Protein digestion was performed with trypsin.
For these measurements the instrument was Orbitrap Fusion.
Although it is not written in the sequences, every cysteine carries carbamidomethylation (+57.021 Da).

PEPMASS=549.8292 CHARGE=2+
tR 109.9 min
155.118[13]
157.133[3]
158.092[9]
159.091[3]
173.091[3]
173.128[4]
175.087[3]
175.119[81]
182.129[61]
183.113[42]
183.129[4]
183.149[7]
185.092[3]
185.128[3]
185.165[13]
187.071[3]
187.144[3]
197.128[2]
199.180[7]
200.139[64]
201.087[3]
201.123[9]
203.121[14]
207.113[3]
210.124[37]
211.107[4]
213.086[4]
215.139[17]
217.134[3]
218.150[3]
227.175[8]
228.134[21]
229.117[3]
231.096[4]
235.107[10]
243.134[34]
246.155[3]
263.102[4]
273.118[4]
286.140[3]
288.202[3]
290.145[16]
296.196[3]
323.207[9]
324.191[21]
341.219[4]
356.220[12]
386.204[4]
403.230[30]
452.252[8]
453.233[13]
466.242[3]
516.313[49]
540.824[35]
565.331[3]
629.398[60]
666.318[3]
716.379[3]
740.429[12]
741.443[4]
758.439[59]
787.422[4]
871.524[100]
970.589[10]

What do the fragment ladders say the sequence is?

Charge 2+ and m/z 549.8292 put the neutral mass of the precursor at 1097.644 Da.

y ladder as read from the C-terminus, with water plus a proton (19.018) as the base:
y1 175.119: +156.101 = R
y2 290.145: +115.026 = D
y3 403.230: +113.085 = L/I
y4 516.313: +113.083 = L/I
y5 629.398: +113.085 = L/I
y6 758.439: +129.041 = E
y7 871.524: +113.085 = L/I
y8 970.589: +99.065 = V
From the end of the y ladder to the whole peptide (MH+): 128.06 = Q

b ladder, starting at 1.007 for a proton, read from the N-terminus:
b2 228.134: +227.127 = a gap (could be A + R, or L/I + N, or Q + V, in either order)
b3 341.219: +113.085 = L/I

QVLELLLDR, calculated mass 1097.644 Da, is the peptide that was matched. The ladders do not distinguish L from I.

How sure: secure, 99%
Assigned peaks: [(158.092, "y1-NH3"), (175.119, "y1"), (199.180, "internal LL-CO"), (200.139, "a2"), (201.123, "internal LD-CO"), (210.124, "b2-H2O"), (211.107, "b2-NH3"), (215.139, "internal LE-CO"), (227.175, "internal LL"), (228.134, "b2"), (229.117, "internal LD"), (243.134, "internal LE"), (273.118, "y2-NH3"), (290.145, "y2"), (323.207, "b3-H2O"), (324.191, "b3-NH3"), (341.219, "b3"), (356.220, "internal LEL"), (386.204, "y3-NH3"), (403.230, "y3"), (452.252, "b4-H2O"), (453.233, "b4-NH3"), (516.313, "y4"), (540.824, "prec-H2O++"), (565.331, "b5-H2O"), (629.398, "y5"), (740.429, "y6-H2O"), (758.439, "y6"), (871.524, "y7"), (970.589, "y8")]